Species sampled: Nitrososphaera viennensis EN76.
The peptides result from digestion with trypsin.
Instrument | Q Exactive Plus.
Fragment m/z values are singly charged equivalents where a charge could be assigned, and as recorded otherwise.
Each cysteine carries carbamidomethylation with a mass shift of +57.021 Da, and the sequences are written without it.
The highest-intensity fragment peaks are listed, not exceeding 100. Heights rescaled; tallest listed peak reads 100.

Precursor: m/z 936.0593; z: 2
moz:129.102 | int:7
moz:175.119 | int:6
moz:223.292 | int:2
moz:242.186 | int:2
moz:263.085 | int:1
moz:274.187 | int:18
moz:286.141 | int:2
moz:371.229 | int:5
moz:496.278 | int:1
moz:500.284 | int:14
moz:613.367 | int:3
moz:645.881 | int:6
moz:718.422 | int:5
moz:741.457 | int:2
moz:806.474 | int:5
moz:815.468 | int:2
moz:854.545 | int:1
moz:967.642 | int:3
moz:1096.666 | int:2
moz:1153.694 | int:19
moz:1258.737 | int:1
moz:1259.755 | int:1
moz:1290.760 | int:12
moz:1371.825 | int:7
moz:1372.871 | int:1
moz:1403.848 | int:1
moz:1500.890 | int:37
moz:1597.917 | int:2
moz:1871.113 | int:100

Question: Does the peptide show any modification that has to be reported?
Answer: No, there is none to report.

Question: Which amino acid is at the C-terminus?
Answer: Arginine, symbol R.

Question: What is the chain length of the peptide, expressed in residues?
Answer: 16 residues in total.

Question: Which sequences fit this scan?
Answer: LKEPIHGELLKIPEVR, very high, 99%

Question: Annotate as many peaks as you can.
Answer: 1871.113 is precursor, 1500.890 is y_13, 1153.694 is y_10, 274.187 is y_2, 500.284 is y_4, 1290.760 is y_11, 1371.825 is b_12, 175.119 is y_1, 645.881 is y_11++, 371.229 is b_3, 718.422 is b_6, 806.474 is y_14-H2O++, 613.367 is y_5, 967.642 is y_8, 1096.666 is y_9, 815.468 is y_14++, 1597.917 is b_14, 741.457 is y_6, 242.186 is b_2, 1403.848 is y_12, 1258.737 is b_11, 854.545 is y_7

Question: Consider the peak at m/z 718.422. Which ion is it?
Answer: m/z 718.422 is assigned as b_6, that is, the first 6 residues (LKEPIH), charge 1+.

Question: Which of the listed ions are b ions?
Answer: b2, b3, b6, b11, b12 and b14.

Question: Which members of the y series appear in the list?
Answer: y1, y2, y4, y5, y6, y7, y8, y9, y10, y11, y12, y13 and y14.

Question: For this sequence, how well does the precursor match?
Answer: A theoretical m/z of 936.0593 puts the error at 0.0 ppm.